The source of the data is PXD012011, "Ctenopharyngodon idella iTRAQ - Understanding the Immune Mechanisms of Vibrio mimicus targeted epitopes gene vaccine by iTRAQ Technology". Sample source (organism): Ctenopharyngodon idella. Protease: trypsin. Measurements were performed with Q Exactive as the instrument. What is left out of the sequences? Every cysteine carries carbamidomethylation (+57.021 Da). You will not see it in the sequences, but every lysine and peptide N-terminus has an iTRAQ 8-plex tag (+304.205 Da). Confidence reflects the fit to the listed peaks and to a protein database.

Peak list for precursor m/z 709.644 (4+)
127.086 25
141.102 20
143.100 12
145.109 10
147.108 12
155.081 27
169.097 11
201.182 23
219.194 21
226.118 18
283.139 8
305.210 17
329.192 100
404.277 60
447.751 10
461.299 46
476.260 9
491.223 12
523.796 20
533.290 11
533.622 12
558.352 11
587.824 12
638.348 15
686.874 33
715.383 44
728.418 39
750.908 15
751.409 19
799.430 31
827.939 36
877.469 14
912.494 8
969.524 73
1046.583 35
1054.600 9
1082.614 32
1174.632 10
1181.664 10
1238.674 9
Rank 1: VGPP[+15.9949]GPSGIVGPAGPTGAP[+15.9949]GKDGPR
Probability: 70%
Alternatives: none
Measured neutral mass: 2834.547 Da
Fragment assignments:
ion	m/z
int. GP-CO	127.086
int. PA-CO	141.102
int. GP	155.081
int. PA	169.097
int. GPA	226.118
int. GPAG	283.139
whole tag	305.210
y_3	329.192
b_1	404.277
b_2	461.299
y_7++	523.796
y_14+++	533.290
y_14+++ isotope	533.622
b_3	558.352
y_9++	587.824
y_10++	638.348
y_11++	686.874
y_12++	715.383
b_5	728.418
y_13++	750.908
y_13++ isotope	751.409
y_14++	799.430
y_15++	827.939
y_16++	877.469
b_7	912.494
b_8	969.524
y_7	1046.583
b_9	1082.614
y_9	1174.632
b_10	1181.664